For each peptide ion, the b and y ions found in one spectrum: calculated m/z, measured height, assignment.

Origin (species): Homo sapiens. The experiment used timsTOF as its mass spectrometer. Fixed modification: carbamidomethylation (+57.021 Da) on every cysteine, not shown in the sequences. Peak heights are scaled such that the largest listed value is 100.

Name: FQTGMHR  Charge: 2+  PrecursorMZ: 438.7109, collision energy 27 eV
MZ: 276.134 rel: 38 label: b2;
MZ: 443.218 rel: 17 label: y3;
MZ: 500.240 rel: 22 label: y4;
MZ: 601.287 rel: 100 label: y5;
MZ: 702.303 rel: 37 label: b6;
MZ: 729.346 rel: 58 label: y6

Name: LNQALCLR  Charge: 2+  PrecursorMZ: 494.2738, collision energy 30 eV
MZ: 228.134 rel: 100 label: b2;
MZ: 288.203 rel: 85 label: y2;
MZ: 356.193 rel: 57 label: b3;
MZ: 448.234 rel: 19 label: y3;
MZ: 561.318 rel: 38 label: y4;
MZ: 632.355 rel: 83 label: y5;
MZ: 700.345 rel: 35 label: b6;
MZ: 760.413 rel: 19 label: y6;
MZ: 874.456 rel: 21 label: y7

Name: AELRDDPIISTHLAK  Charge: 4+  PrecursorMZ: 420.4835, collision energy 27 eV
MZ: 314.171 rel: 15 label: b3;
MZ: 331.234 rel: 42 label: y3;
MZ: 569.341 rel: 43 label: y5;
MZ: 656.373 rel: 57 label: y6;
MZ: 700.326 rel: 100 label: b6;
MZ: 769.457 rel: 58 label: y7;
MZ: 797.379 rel: 40 label: b7